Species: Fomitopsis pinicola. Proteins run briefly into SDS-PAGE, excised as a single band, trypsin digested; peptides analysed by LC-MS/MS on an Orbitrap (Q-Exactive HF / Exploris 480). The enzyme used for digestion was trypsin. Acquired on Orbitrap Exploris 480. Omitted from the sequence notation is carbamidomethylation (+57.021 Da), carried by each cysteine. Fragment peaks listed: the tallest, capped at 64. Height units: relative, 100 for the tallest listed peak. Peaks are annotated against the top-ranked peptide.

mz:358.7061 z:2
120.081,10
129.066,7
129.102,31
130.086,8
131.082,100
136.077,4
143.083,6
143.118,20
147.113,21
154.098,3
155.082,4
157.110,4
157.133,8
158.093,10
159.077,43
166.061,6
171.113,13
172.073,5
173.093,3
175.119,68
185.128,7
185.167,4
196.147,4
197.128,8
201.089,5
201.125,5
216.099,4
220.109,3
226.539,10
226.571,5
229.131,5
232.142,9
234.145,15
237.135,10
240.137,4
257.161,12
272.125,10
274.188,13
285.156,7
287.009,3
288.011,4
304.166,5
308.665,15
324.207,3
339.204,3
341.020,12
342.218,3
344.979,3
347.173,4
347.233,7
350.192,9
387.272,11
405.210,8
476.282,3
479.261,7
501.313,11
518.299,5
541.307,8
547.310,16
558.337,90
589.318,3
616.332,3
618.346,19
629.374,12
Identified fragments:
131.082	a2
558.337	y5
175.119	y1
159.077	b2
274.188	y2
257.161	y2-NH3
629.374	y6
501.313	y4
387.272	y3
158.093	y1-NH3
350.192	prec-NH3 2+
541.307	y5-NH3
285.156	internal GNI
129.066	internal AG
172.073	internal GN
216.099	b3
157.110	y1-H2O
Assignment: SAGNIVR (confident)
Mods: none